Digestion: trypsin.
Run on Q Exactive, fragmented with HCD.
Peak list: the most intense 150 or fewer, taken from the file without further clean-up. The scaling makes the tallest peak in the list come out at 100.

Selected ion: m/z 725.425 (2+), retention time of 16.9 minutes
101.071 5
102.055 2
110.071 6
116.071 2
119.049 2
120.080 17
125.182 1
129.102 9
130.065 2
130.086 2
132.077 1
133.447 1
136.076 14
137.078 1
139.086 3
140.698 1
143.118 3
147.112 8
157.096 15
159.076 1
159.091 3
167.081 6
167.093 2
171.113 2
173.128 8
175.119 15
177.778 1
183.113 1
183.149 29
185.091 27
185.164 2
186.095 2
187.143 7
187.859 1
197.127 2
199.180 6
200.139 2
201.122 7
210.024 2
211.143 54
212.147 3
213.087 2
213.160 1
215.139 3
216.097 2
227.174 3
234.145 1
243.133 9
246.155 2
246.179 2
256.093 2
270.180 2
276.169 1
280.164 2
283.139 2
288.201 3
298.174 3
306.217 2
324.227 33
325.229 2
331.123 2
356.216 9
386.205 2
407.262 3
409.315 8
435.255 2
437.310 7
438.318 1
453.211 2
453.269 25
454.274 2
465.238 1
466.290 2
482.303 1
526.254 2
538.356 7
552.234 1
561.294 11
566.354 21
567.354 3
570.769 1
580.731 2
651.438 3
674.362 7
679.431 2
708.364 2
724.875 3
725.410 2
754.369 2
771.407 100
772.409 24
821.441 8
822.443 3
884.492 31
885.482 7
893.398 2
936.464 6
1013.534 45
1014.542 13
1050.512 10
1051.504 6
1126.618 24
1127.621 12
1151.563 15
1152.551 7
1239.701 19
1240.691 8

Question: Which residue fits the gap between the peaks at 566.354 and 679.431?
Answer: The observed gap, 113.077, agrees with the residue mass of leucine or isoleucine (L/I), 113.084.

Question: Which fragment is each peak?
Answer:
175.119	y1
246.155	y2
674.362	y6
771.407	y7
386.205	y7^2
884.492	y8
1013.534	y9
1126.618	y10
1239.701	y11
211.143	b2
324.227	b3
437.310	b4
566.354	b5
679.431	b6
306.217	b3-H2O
183.149	a2
409.315	a4
538.356	a5
651.438	a6
157.096	int(PS-CO)
167.081	int(PS-H2O)
185.091	int(PS)
199.180	int(LI-CO)
215.139	int(IE-CO)
227.174	int(LI)
243.133	int(IE)
280.164	int(IPS-H2O)
298.174	int(IPS)
356.216	int(LIE)
453.269	int(PLIE)
102.055	Imm-E
186.095	int(PS)+i
212.147	b2+i
325.229	b3+i
438.318	b4+i
454.274	int(PLIE)+i
567.354	b5+i
772.409	y7+i
1014.542	y9+i
1127.621	y10+i

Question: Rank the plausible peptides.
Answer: LPLIEIPSNNIAR
Match probability: 99%

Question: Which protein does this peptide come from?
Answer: Dolichyl-diphosphooligosaccharide--protein glycosyltransferase subunit swp1 (swp1, Q54HG9, Dictyostelium discoideum), residues 461 to 473.